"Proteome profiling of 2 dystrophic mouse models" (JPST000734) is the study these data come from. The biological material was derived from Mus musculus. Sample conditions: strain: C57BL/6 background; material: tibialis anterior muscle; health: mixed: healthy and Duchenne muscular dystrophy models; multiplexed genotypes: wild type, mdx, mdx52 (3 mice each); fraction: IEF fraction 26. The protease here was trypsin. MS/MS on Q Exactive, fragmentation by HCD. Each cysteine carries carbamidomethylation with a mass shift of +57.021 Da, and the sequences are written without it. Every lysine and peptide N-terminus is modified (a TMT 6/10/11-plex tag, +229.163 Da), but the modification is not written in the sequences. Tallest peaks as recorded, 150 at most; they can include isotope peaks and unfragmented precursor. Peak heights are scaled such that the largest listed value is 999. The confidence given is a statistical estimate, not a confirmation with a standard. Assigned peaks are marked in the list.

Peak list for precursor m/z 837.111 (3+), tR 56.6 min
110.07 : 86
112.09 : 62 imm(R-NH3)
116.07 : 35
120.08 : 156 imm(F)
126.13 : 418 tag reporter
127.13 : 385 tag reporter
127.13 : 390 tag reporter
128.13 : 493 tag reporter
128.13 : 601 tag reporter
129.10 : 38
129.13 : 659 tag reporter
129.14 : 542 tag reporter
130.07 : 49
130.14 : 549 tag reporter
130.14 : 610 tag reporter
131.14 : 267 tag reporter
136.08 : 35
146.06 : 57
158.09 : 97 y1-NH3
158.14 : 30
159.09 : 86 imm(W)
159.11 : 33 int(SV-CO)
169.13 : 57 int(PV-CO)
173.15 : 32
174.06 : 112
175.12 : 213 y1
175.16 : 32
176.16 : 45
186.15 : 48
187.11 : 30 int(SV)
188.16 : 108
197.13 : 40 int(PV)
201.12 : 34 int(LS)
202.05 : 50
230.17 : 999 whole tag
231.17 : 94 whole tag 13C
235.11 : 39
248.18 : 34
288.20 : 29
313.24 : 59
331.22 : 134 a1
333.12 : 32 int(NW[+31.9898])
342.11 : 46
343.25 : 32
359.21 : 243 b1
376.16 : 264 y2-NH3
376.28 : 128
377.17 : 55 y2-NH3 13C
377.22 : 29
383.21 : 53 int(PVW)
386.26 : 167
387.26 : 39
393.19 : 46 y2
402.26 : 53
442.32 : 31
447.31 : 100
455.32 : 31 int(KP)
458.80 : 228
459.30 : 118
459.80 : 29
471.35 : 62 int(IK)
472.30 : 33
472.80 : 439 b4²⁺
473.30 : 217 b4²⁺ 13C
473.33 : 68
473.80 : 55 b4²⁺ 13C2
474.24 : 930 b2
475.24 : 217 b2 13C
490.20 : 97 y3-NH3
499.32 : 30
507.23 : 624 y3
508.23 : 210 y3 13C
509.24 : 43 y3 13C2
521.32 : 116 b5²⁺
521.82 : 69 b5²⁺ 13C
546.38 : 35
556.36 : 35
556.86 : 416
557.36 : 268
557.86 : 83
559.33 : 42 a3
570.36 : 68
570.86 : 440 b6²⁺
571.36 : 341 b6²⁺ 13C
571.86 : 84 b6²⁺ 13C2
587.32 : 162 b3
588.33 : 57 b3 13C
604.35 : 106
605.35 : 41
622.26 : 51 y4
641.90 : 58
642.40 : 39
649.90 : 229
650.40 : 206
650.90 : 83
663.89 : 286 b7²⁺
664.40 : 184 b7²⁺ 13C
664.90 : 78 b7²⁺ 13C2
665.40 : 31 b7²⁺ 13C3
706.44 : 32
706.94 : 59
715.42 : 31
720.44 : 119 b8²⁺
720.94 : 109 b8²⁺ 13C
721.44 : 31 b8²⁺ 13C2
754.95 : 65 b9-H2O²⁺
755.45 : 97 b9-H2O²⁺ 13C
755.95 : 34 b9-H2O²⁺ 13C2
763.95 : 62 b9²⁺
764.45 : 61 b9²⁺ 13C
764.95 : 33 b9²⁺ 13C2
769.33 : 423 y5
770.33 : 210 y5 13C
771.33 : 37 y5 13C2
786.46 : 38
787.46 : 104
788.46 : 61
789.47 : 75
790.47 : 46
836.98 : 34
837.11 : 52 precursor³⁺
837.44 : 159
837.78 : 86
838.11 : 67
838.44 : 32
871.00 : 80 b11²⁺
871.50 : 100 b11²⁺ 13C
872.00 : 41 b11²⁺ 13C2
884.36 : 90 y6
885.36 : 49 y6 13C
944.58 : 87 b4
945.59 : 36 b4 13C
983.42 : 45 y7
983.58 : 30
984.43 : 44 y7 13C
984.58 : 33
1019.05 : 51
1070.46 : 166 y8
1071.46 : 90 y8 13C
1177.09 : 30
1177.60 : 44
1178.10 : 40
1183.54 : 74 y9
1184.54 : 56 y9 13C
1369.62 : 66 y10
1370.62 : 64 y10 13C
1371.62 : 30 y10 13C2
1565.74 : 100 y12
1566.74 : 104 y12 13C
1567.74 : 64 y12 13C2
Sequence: EDIKPVWLSVDFDNW[+31.9898]R
Assignment confidence: 90%
Competing matches: none
Molecular formula: C110[13C]8H175N25[15N]2O33; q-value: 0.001; Precursor neutral mass: 2508.311 Da; Residues whose order the peaks leave open: none